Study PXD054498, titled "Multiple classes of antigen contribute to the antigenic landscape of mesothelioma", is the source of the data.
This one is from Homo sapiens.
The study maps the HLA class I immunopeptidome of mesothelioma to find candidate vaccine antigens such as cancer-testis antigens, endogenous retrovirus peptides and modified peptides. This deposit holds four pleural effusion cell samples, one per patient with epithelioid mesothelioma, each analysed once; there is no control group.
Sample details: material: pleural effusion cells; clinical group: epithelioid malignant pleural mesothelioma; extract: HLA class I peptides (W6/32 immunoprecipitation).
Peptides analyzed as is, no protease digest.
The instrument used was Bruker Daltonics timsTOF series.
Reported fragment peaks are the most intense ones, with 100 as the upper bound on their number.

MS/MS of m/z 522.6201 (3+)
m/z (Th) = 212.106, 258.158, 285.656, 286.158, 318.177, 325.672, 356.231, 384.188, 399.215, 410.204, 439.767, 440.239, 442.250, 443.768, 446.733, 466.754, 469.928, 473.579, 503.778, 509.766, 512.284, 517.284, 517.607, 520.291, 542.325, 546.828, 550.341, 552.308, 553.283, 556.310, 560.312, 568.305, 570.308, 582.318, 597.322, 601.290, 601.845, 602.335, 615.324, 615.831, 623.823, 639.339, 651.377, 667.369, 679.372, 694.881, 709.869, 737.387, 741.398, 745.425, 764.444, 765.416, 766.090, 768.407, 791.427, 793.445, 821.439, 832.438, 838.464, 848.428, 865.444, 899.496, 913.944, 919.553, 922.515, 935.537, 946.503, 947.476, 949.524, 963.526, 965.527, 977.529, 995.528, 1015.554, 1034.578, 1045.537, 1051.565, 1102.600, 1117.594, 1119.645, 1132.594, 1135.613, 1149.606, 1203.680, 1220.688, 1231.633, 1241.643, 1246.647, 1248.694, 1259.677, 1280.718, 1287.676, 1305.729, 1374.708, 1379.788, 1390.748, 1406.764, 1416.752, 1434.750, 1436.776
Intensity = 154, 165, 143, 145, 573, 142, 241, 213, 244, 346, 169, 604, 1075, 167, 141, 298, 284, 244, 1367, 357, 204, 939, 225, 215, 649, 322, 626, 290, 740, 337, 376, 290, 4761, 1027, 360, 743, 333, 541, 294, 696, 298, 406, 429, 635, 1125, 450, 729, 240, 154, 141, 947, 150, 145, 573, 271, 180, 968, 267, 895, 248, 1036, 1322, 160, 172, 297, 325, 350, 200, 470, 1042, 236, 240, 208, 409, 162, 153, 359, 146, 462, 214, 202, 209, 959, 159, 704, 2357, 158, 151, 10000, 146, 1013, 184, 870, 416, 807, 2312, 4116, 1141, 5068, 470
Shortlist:
#1 WVRQPPGKGLEWI (almost certain, 99%)
Modifications: none; Molecular formula: C75H112N20O17; Monoisotopic mass: 1564.8514 Da; Error: -8.3 ppm; Share of listed intensity explained: 62%; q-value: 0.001; Protein: Immunoglobulin heavy variable 4-4 (IGHV4-4, A0A075B6R2); Protein positions: 56-68; Species: Homo sapiens; Precursor neutral mass: 1564.838 Da
Fragment annotation:
258.158 → a_2
285.656 → b_4++
286.158 → b_2
318.177 → y_2
325.672 → b_5-NH3++
356.231 → GKGL internal
442.250 → b_3
466.754 → b_8-NH3++
503.778 → b_9++
542.325 → a_4
550.341 → PPGKGL internal
552.308 → b_4-H2O
553.283 → b_4-NH3
560.312 → y_4
570.308 → b_4
582.318 → PGKGLE internal
615.831 → b_11-H2O++
667.369 → b_5
745.425 → y_6
764.444 → b_6
793.445 → a_7
821.439 → b_7
899.496 → y_8
949.524 → b_8
1102.600 → b_10-NH3
1119.645 → b_10
1220.688 → a_11
1231.633 → b_11-NH3
1248.694 → b_11
1280.718 → y_11
1379.788 → y_12
1406.764 → a_12
1416.752 → b_12-H2O
1434.750 → b_12